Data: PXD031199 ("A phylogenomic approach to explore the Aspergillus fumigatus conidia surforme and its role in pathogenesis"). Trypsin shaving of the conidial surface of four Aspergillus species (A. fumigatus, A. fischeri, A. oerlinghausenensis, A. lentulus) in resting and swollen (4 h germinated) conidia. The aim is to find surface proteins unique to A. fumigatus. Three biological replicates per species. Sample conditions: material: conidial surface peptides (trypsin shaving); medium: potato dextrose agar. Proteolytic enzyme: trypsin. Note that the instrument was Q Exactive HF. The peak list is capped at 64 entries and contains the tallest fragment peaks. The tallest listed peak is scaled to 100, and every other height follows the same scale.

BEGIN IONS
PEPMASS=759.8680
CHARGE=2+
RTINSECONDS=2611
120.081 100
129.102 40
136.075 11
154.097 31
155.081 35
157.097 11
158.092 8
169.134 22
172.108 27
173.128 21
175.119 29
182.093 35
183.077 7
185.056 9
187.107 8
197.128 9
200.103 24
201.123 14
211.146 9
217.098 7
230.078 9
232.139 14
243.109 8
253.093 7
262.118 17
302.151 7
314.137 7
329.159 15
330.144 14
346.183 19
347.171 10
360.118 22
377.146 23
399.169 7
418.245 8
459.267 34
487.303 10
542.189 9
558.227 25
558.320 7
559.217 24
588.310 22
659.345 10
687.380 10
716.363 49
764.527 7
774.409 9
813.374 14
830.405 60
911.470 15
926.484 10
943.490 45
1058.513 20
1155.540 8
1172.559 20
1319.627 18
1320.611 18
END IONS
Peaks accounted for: imm F 120.081 | y1-17 158.092 | a2 172.108 | y1 175.119 | b2-18 182.093 | b2-17 183.077 | b2 200.103 | internal-ND 230.078 | y2 232.139 | internal-NGA 243.109 | internal-FN 262.118 | b3-18 329.159 | b3-17 330.144 | y3 346.183 | b3 347.171 | internal-FND 377.146 | y4 459.267 | b5-18 558.227 | b5-17 559.217 | y5 588.310 | y6 659.345 | y7 716.363 | y8-17 813.374 | y8 830.405 | y9-17 926.484 | y9 943.490 | y10 1058.513 | b11-18 1155.540 | y11 1172.559 | y12 1319.627
Leading candidate: QAFNDLNGAELNGR (prob. 99%)
Modified residues: none
Theoretical neutral mass: 1517.7223 Da
Backbone bonds with an ion: 12 of 13
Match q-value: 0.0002
Stretches of unproven order: Q1-A2